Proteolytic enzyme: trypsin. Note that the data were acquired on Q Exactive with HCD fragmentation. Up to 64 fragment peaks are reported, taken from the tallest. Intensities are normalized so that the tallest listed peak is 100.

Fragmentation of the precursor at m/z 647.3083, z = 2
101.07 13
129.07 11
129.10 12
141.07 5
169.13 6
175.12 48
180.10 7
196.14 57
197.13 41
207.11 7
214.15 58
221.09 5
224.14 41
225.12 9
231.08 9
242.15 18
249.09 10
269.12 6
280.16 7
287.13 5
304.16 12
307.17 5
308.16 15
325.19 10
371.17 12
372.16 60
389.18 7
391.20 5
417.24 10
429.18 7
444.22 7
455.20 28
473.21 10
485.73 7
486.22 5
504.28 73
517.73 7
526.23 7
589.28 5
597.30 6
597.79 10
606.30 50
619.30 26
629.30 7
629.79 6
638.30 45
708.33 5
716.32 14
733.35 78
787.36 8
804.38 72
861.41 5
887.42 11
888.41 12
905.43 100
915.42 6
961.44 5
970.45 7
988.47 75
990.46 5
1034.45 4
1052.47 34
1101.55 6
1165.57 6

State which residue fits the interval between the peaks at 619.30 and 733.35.
A residue mass of 114.04, that of asparagine (N), matches the observed gap of 114.05.

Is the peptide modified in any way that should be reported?
Affirmative: oxidation on M3.

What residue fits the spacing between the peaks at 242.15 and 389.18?
Gap 147.03: methionine (M) with oxidation, residue mass 147.04.

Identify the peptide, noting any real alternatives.
QLM[Oxidation]TANDSLER
Certainty: 99%

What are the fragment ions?
a1+: 101.07
y1+: 175.12
a2+: 214.15
M[Oxidation]T-CO internal: 221.09
b2-H2O+: 224.14
b2-NH3+: 225.12
M[Oxidation]T-H2O internal: 231.08
b2+: 242.15
M[Oxidation]T internal: 249.09
y2-NH3+: 287.13
y2+: 304.16
b3-CH4SO+: 325.19
b3-H2O+: 371.17
b3-NH3+: 372.16
b3+: 389.18
y3+: 417.24
y8-H2O++: 444.22
b4-NH3+: 473.21
y4+: 504.28
y9-H2O++: 517.73
y5+: 619.30
p-H2O++: 638.30
y6-NH3+: 716.32
y6+: 733.35
y7-NH3+: 787.36
y7+: 804.38
y8-H2O+: 887.42
y8-NH3+: 888.41
y8+: 905.43
y9-CH4SO+: 988.47
b9+: 990.46
y9-H2O+: 1034.45
y9+: 1052.47
y10-CH4SO+: 1101.55

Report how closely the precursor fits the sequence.
Expected m/z 647.3088; deviation -0.8 ppm.

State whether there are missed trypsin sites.
There are none.

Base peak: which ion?
The m/z 905.43 peak is y8+, meaning the last 8 residues (TANDSLER), charge 1+.